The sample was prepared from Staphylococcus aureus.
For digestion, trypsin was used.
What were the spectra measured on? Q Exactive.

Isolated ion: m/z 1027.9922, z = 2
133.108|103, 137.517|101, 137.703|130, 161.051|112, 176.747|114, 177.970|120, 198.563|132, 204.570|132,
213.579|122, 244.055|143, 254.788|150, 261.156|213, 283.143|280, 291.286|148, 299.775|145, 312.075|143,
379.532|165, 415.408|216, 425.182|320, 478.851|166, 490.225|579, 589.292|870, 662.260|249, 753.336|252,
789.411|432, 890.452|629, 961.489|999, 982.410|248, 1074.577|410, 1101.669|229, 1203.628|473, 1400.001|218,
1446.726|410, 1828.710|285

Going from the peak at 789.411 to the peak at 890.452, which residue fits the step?
gap=101.041; residue=threonine (T); residue mass=101.048

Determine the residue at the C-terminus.
Lysine (K)

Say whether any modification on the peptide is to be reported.
None to report.

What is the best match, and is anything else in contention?
FYNANNQELATTVVNDNK
Chance of being right: 0.99

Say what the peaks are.
961.489 y9; 589.292 y5; 890.452 y8; 490.225 y4; 1203.628 y11; 789.411 y7; 1074.577 y10; 425.182 b3; 283.143 a2; 261.156 y2